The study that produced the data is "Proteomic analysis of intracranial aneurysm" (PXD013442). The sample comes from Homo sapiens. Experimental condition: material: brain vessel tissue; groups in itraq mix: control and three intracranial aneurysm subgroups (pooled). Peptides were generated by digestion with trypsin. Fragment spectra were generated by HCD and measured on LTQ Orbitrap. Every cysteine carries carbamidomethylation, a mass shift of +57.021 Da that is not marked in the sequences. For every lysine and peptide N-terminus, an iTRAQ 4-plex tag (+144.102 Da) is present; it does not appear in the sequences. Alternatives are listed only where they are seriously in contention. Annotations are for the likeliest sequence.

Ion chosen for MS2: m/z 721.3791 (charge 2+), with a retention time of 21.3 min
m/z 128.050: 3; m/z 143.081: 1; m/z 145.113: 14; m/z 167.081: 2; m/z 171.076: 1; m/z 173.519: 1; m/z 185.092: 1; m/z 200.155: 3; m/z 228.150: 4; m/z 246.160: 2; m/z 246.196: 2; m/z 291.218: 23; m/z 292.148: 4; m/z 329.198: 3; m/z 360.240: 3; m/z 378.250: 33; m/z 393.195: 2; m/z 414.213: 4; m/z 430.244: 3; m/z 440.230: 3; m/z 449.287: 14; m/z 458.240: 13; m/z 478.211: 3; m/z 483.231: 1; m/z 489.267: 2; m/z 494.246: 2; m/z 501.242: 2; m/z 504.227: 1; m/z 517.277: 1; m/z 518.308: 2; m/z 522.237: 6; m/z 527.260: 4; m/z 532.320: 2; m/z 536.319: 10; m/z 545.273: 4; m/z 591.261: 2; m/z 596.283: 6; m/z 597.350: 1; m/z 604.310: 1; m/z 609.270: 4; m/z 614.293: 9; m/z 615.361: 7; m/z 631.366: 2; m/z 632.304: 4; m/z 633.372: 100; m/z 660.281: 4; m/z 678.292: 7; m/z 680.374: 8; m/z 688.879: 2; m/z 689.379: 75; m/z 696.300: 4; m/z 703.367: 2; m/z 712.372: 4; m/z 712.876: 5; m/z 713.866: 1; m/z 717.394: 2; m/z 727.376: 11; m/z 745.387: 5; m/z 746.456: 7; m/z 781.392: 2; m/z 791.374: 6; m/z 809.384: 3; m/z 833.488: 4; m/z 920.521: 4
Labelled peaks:
  291.218 y1
  378.250 y2
  449.287 y3
  536.319 y4
  633.372 y5
  746.456 y6
  833.488 y7
  920.521 y8
  292.148 b1
  393.195 b2
  522.237 b3
  609.270 b4
  696.300 b5
  809.384 b6
  360.240 y2-H2O
  518.308 y4-H2O
  615.361 y5-H2O
  329.198 b2-CH4SO
  458.240 b3-CH4SO
  504.227 b3-H2O
  545.273 b4-CH4SO
  591.261 b4-H2O
  632.304 b5-CH4SO
  678.292 b5-H2O
  745.387 b6-CH4SO
  791.374 b6-H2O
  494.246 a3
  781.392 a6
  689.379 precursor-CH4SO++
  712.372 precursor-H2O++
  167.081 internal PS-H2O
  185.092 internal PS
  712.876 precursor-H2O++ 13C
Peptide call: M[+15.9949]TESSLPSASK
Confidence: almost certain, 99%
Modifications: oxidation on M1
Monoisotopic mass: 1440.7374 Da
Precursor mass error: +4.3 ppm
Bond coverage: 10 of 10
Source protein: Myosin-11 (MYH11, P35749)
Protein positions: 634-644
Species: Homo sapiens
Precursor neutral mass: 1440.744 Da
Order taken from the database: none